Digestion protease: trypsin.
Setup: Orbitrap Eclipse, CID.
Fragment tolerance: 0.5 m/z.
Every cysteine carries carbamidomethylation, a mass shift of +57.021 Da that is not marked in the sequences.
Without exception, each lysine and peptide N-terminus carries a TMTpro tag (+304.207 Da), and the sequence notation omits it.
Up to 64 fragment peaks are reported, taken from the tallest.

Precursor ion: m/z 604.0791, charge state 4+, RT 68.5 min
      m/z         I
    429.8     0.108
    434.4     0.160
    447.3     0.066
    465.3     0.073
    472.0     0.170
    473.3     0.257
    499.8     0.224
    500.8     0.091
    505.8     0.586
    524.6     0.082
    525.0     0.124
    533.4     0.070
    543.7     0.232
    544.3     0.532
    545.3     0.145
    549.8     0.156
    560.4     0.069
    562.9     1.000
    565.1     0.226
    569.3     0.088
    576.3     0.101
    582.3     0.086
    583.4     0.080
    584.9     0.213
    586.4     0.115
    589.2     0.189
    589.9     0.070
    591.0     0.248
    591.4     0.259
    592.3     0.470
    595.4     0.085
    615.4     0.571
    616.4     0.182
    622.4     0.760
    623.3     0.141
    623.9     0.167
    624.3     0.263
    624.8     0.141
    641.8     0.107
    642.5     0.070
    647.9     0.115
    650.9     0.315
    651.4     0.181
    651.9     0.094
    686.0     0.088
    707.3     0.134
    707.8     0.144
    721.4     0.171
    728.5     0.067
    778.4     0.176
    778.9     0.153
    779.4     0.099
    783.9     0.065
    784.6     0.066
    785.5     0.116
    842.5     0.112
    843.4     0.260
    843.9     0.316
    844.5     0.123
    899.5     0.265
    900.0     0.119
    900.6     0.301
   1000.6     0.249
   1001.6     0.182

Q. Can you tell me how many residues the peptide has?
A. 21 residues long.

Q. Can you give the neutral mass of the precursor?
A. 2412.287 Da, which is the difference m/z − 1.00728 multiplied by 4.

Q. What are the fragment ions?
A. 473.3 -> y4 | 544.3 -> y5 | 615.4 -> y6 | 728.5 -> y7 | 785.5 -> y8 | 842.5 -> y9 | 899.5 -> y10 | 1000.6 -> y11 | 622.4 -> b3 | 721.4 -> b4 | 429.8 -> b5++ | 465.3 -> b6++ | 582.3 -> b8++ | 650.9 -> b9++ | 707.3 -> b10++ | 505.8 -> b11+++ | 843.9 -> b14++ | 562.9 -> b14+++ | 900.0 -> b15++ | 545.3 -> y5 iso1 | 616.4 -> y6 iso1 | 623.3 -> b3 iso1 | 1001.6 -> y11 iso1

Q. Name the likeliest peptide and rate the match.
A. TTDVHAFSHITGGGLAANLAR
Confidence: 99%

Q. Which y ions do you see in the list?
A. y4, y5, y6, y7, y8, y9, y10 and y11.

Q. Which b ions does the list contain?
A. b3, b4, b5, b6, b8, b9, b10, b11, b14 and b15.